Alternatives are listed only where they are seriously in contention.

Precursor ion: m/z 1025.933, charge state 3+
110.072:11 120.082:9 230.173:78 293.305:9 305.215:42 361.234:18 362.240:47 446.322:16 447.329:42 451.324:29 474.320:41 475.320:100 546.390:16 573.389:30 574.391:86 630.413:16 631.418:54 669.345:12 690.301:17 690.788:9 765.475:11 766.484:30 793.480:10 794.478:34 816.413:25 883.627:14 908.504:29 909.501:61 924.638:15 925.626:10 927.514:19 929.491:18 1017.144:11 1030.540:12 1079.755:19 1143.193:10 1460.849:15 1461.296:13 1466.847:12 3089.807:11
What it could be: {"(+304.21)-GFC(+57.02)FITFK(+304.21)EEEPVK(+304.21)K(+304.21)": "99%"}
Modifications: a TMTpro tag on the N-terminus, carbamidomethylation on C3, a TMTpro tag on K8, a TMTpro tag on K14 and a TMTpro tag on K15 | Theoretical neutral mass: 3074.7621 Da | Matched intensity: 21% | Bonds covered: 8 of 14 | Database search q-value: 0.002 | Protein match: Heterogeneous nuclear ribonucleoprotein D0 (Hnrnpd, Q60668) | Position in protein: 224-238 | Organism: Mus musculus | Precursor neutral mass: 3074.777 Da | Stretches of unproven order: F2-C3, F7-E11, P12-V13
Peak identities: 120.082 immonium F, 305.215 cleaved tag, 362.240 b1, 451.324 y1, 669.345 b3, 816.413 b4, 883.627 y2, 929.491 b5, 1030.540 b6, 1079.755 y4

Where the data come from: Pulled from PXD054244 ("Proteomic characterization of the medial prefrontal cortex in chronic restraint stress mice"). Organism of origin: Mus musculus. Experimental condition: material: medial prefrontal cortex. Proteolysis: trypsin. MS/MS acquired on Orbitrap Fusion Lumos.